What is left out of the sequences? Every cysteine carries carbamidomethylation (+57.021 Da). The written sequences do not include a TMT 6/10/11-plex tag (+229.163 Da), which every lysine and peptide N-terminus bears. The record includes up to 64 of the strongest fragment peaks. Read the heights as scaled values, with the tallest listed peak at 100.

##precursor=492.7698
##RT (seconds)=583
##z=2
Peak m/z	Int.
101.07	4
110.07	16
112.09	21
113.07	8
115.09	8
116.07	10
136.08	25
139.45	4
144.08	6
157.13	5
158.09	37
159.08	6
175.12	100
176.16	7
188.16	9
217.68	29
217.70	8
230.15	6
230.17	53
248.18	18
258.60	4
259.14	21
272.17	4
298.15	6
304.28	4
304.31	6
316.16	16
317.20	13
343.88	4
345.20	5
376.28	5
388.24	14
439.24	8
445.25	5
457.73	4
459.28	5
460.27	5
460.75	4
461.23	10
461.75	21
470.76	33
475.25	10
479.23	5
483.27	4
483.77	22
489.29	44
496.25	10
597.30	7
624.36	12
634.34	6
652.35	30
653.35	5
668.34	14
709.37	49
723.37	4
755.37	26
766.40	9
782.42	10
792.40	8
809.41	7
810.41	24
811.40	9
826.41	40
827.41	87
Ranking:
* SATYGTR (confident, 99%)
Mods: only the fixed ones; Elemental formula: C39[13C]4H70N11[15N]O14; Monoisotopic mass: 983.5239 Da; Error: +1.2 ppm; Matched intensity: 53%; Protein: Transport and golgi organization 2 homolog (Tango2, A0A8I6G5G3); Position in protein: 231-237; Species: Rattus norvegicus
Identified fragments: 112.09 R-NH3 immonium; 136.08 Y immonium; 158.09 y1-NH3; 159.08 int GT; 175.12 y1; 230.17 whole tag; 259.14 y2-NH3; 316.16 y3-NH3; 317.20 b1; 388.24 b2; 479.23 y4-NH3; 483.77 parent-H2O++; 489.29 b3; 496.25 y4; 597.30 y5; 624.36 a4; 634.34 b4-H2O; 652.35 b4; 668.34 y6; 709.37 b5; 792.40 b6-H2O; 810.41 b6

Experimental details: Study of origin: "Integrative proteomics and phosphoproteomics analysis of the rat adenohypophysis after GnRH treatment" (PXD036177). The sample material stems from Rattus norvegicus. Experimental condition: material: adenohypophysis; multiplexed conditions: negative control and GnRH (gonadorelin) treated. For digestion, trypsin was used. Instrument: Q Exactive HF; fragmentation: HCD.